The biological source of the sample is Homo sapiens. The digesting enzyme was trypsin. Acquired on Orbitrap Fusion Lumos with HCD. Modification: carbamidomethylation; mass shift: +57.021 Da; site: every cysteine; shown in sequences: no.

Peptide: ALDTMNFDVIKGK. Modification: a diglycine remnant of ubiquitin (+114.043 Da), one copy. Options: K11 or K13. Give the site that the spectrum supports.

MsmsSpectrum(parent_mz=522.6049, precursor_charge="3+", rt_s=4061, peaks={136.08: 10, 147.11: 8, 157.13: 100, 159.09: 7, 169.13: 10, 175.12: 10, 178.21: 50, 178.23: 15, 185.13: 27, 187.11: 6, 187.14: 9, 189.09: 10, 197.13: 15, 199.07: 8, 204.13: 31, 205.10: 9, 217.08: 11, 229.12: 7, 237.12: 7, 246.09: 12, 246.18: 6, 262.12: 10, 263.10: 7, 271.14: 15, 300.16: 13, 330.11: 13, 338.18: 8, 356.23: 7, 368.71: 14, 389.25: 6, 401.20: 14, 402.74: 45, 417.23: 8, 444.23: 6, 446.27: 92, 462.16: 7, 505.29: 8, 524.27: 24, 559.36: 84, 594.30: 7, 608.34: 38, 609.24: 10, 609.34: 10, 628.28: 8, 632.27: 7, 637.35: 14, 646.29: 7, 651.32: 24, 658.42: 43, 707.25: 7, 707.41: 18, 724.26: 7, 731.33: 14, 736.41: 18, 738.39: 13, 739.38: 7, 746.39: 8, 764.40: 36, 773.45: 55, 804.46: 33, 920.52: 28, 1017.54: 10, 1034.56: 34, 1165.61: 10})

The modification is located at K11, i.e. ALDTMNFDVIK(gg)GK. Judged by y(1) at 147.11 and y(2) at 204.13, the fit is to K11 and not to K13.

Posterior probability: 99%
Ions assigned: y(1) = 147.11, a(2) = 157.13, b(2) = 185.13, y(2)-17 = 187.11, internal DT-28 = 189.09, internal DT-18 = 199.07, y(2) = 204.13, internal DT = 217.08, internal LD = 229.12, internal MN = 246.09, internal NF = 262.12, internal FD = 263.10, b(3) = 300.16, internal IK(gg) = 356.23, b(4) = 401.20, y(3) = 446.27, internal DTMN = 462.16, y(4) = 559.36, b(6)-18 = 628.28, b(6) = 646.29, y(5) = 658.42, y(6) = 773.45, y(7) = 920.52, y(8)-17 = 1017.54, y(8) = 1034.56, y(9) = 1165.61